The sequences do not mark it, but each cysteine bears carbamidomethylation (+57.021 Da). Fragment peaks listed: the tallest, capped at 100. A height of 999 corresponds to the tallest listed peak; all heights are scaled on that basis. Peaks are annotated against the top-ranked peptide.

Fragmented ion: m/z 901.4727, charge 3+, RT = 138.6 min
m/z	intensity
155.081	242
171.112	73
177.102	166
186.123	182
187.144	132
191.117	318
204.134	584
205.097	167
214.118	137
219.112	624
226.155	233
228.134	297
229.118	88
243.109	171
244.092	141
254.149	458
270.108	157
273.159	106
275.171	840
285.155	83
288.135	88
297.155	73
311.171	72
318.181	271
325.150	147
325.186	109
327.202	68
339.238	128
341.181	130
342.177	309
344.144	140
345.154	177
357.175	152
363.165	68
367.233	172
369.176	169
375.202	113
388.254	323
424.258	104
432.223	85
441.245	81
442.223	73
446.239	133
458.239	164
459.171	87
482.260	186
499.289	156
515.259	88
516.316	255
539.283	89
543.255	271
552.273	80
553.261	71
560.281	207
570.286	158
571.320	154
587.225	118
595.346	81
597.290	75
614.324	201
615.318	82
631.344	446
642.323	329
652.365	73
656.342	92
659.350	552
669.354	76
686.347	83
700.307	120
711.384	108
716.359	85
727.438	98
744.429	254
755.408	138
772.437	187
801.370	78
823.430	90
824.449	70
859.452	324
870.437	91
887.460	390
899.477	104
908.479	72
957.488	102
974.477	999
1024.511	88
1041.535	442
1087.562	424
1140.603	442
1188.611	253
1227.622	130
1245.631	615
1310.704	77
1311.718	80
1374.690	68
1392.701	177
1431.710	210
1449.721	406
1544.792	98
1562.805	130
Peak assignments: y2 204.134, y3 275.171, y4 388.254, y5 516.316, y6 631.344, y7 744.429, y8 859.452, y9 974.477, y10 1087.562, y11 1188.611, y12 1245.631, y13 1392.701, y14 1449.721, y15 1562.805, y18++ 908.479, b2 219.112, b3 318.181, b4 446.239, b5 560.281, b6 659.350, b7 772.437, b8 887.460, b10 1041.535, b11 1140.603, b13 1310.704, y2-H2O 186.123, y5-NH3 499.289, y12-H2O 1227.622, y13-H2O 1374.690, y14-H2O 1431.710, y14-H2O++ 716.359, y15-H2O 1544.792, y18-H2O++ 899.477, b5-NH3 543.255, b6-NH3 642.323, b7-NH3 755.408, b8-NH3 870.437, b10-NH3 1024.511, a2 191.117, int. PG 155.081, int. IG 171.112, int. GF-CO 177.102, int. GF 205.097, int. NV 214.118, int. VQ 228.134, int. LD 229.118, int. QN 243.109, int. DQ 244.092, int. PGV 254.149, int. DPG 270.108, int. NVL 327.202, int. VQN 342.177, int. IDD 344.144, int. IDQ 357.175, int. GFGT 363.165, int. PGVI 367.233, int. DPGV 369.176, int. FVQ 375.202, int. PGVIG 424.258, int. VQNV 441.245, int. DDID 459.171, int. PGVIGF 571.320, b13 isotope 1311.718
Putative IDs:
1) AFVQNVLDPGVIGFGTIDDIDQIAGK, 0.99
Mods: none | Molecular formula: C122H192N30O39 | Mass error: -0.0 ppm | Intensity explained: 79% | Bonds covered: 22 of 25 | Protein match: ATPase AAA-type core domain-containing protein (SPO3323, Q5LN89) | Location: 372-397 | Protein's organism: Ruegeria pomeroyi | Precursor neutral mass: 2701.396 Da

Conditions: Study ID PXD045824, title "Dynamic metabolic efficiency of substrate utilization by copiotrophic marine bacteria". The study covers Alteromonas macleodii and Ruegeria pomeroyi DSS-3. Sample conditions: strain: DSS-3; material: cells; medium: glucose + acetate. The digesting enzyme was trypsin. Acquisition instrument: Orbitrap Fusion.